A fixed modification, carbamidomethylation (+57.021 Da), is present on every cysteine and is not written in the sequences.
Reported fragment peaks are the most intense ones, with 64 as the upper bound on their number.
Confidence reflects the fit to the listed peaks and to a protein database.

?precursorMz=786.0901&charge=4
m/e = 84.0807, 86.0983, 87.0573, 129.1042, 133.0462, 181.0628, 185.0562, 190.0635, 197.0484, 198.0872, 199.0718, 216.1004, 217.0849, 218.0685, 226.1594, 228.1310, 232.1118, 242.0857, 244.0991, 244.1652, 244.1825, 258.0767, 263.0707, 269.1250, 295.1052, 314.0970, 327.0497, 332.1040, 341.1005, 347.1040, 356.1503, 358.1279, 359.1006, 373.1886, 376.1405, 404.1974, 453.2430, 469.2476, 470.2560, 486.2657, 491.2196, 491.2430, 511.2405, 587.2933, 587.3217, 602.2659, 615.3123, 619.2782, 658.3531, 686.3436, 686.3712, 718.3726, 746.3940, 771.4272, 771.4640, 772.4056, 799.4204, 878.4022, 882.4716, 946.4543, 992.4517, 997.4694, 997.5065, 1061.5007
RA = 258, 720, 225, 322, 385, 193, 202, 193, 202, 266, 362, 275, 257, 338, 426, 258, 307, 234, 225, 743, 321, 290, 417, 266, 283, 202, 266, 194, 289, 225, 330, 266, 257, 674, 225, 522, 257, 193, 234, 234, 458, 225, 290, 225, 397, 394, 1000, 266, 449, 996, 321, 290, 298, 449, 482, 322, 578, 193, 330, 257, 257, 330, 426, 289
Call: SERLEALM[Oxidation]DEGGLADCGNSQNCVQSCPK (confidence 90%)
Mods: oxidation on M8 | Elemental formula: C122H201N39O50S4 | Matched intensity: 45% | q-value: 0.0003 | Protein: Succinate dehydrogenase iron-sulfur subunit (sdhB, P08066) | Species: Bacillus subtilis | Residues the ladder does not order: S1-E2, E10-N21, C22-V23, P27-K28
Matched peaks: immonium K-17 (84.0807), immonium L/I (86.0983), b(2)-18 (199.0718), b(2) (217.0849), y(2) (244.1652), int(CGN) (332.1040), int(ADC) (347.1040), b(3)-17 (356.1503), b(3) (373.1886), y(3) (404.1974), b(4)-17 (469.2476), b(4) (486.2657), y(4) (491.2196), y(5)-17 (602.2659), b(5) (615.3123), y(5) (619.2782), a(6) (658.3531), b(6) (686.3436), b(7) (799.4204), y(7) (878.4022), b(8)-64 (882.4716), b(8) (946.4543), b(9) (1061.5007)

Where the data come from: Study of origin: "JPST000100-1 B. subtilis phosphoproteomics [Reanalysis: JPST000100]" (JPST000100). Derived from Bacillus subtilis. Experimental condition: extract: phosphopeptide enrichment. Protein cleavage by trypsin. The mass spectrometer used for acquisition was TripleTOF 5600.